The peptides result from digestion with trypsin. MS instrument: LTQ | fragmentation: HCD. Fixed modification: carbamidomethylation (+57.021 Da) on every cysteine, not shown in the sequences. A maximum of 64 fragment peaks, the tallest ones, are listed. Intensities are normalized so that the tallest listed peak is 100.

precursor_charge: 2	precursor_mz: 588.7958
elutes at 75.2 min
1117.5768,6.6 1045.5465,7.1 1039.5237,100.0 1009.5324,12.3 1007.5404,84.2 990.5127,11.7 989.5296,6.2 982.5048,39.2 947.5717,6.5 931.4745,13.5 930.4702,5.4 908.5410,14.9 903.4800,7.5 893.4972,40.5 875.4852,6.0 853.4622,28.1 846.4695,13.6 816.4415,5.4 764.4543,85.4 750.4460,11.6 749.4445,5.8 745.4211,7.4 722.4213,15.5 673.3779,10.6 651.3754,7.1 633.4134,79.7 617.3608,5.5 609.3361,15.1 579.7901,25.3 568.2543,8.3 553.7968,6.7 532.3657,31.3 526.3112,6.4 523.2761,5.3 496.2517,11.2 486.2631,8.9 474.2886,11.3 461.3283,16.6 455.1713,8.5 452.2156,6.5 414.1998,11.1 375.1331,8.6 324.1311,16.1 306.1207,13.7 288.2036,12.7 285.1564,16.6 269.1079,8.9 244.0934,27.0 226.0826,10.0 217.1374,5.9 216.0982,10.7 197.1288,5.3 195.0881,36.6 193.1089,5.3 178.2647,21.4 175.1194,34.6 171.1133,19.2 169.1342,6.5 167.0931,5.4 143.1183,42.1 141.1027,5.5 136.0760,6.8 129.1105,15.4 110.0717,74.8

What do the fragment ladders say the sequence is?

Precursor m/z 588.7958 at 2+ works out to 1175.577 Da neutral mass.

From a start of water plus a proton (19.018), the y ions read from the C-terminal end:
y1 175.1194: +156.1016 = R
y 496.2517: +321.1323 = a stretch that the mass alone does not identify
y 609.3361: +113.0844 = L/I
y 722.4213: +113.0852 = L/I
y 853.4622: +131.0409 = M
y 982.5048: +129.0426 = E
y 1039.5237: +57.0189 = G
From the last y ion up to MH+: 137.06 = H

We read the b series from the N-terminus, starting from a proton (1.007):
b2 195.0881: +194.0808 = a gap consistent with G + H
b3 324.1311: +129.0430 = E
b4 455.1713: +131.0402 = M
b5 568.2543: +113.0830 = L/I

Result: HGEMLL(321.1323 Da)R, incomplete where a mass is shown. L stands for leucine or isoleucine, which have the same mass.

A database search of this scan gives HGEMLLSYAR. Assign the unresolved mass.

- SYA: calculated 321.132, observed 321.1323
Calculated mass 1175.576 Da; observed 1175.577 Da.

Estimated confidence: 99%
Ions assigned:
imm. H	110.0717
imm. Y	136.0760
a(2)	167.0931
y(1)	175.1194
b(2)	195.0881
b(3)-H2O	306.1207
b(3)	324.1311
b(4)	455.1713
y(4)	496.2517
b(5)	568.2543
p-H2O^2	579.7901
y(5)	609.3361
y(6)	722.4213
y(7)	853.4622
y(8)	982.5048
y(9)	1039.5237